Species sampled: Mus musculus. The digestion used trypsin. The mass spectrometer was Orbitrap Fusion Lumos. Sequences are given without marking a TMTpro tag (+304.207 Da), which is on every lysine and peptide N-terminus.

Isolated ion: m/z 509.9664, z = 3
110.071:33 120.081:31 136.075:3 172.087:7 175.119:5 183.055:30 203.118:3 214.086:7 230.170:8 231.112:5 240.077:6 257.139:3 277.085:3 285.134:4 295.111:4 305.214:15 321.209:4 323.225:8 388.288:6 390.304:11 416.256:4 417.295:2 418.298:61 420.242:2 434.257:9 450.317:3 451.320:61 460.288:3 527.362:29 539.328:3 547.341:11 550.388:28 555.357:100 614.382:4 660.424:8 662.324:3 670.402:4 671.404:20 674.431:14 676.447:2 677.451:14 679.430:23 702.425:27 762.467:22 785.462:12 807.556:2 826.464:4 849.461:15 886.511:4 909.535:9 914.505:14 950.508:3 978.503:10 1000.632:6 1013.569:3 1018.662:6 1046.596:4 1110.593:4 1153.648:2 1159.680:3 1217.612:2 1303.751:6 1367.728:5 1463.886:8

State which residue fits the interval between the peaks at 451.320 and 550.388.
The residue matching the gap of 99.068 is valine (V), residue mass 99.068.

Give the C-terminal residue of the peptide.
Lysine (K).

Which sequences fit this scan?
LHFM(ox)EVK, probability 0.99

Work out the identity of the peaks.
110.071	imm(H)
120.081	imm(F)
257.139	int. HF-CO
277.085	int. M(ox)E
285.134	int. HF
295.111	int. FM(ox)
305.214	cleaved tag
390.304	a1
418.298	b1
451.320	y1
527.362	a2
550.388	y2
555.357	b2
674.431	a3
679.430	y3
702.425	b3
762.467	y4-CH4SO
785.462	b4-CH4SO
826.464	y4
849.461	b4
909.535	y5-CH4SO
914.505	b5-CH4SO
950.508	a5
978.503	b5
1013.569	b6-CH4SO
1046.596	y6-CH4SO
1110.593	y6

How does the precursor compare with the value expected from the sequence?
The deviation from the calculated m/z of 509.9665 is -0.2 ppm.

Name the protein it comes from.
Myosin-binding protein C, cardiac-type (Mybpc3, O70468), residues 625 to 631.

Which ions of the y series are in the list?
y1, y2, y3, y4 and y6.